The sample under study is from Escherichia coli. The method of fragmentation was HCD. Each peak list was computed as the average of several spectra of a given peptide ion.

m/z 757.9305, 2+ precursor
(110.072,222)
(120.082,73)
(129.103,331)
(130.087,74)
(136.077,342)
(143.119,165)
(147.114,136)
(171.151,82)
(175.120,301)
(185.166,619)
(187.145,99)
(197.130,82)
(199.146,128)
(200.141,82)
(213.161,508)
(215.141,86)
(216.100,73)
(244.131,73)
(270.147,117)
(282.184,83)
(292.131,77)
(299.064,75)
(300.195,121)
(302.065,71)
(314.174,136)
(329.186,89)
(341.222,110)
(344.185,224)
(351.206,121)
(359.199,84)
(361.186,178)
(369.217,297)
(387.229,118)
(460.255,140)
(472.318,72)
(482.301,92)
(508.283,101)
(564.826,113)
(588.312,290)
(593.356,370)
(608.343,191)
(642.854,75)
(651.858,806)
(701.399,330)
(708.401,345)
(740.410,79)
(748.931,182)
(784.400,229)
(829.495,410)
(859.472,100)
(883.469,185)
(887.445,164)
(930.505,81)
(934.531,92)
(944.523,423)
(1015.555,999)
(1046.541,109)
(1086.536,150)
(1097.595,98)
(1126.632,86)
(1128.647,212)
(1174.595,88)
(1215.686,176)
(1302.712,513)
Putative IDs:
- VLSSIADKLQVGER - 99%
Chemical formula: C65H115N19O22
Theoretical neutral mass: 1513.8464 Da
Explained intensity: 62%
Bonds covered: 12 of 13
Peak assignments:
1015.555 → y9+
651.858 → y12++
185.166 → a2+
1302.712 → y12+
213.161 → b2+
944.523 → y8+
829.495 → y7+
708.401 → y13++
701.399 → y6+
175.120 → y1+
369.217 → b4-H2O+
588.312 → y5+
1128.647 → y10+
608.343 → y11++
748.931 → p-H2O++
361.186 → y3+
1215.686 → y11+
460.255 → y4+
300.195 → b3+
387.229 → b4+
564.826 → y10++
341.222 → int LQV
508.283 → y9++
482.301 → b5-H2O+
359.199 → int SSIA
282.184 → b3-H2O+
642.854 → y12-H2O++
244.131 → int DK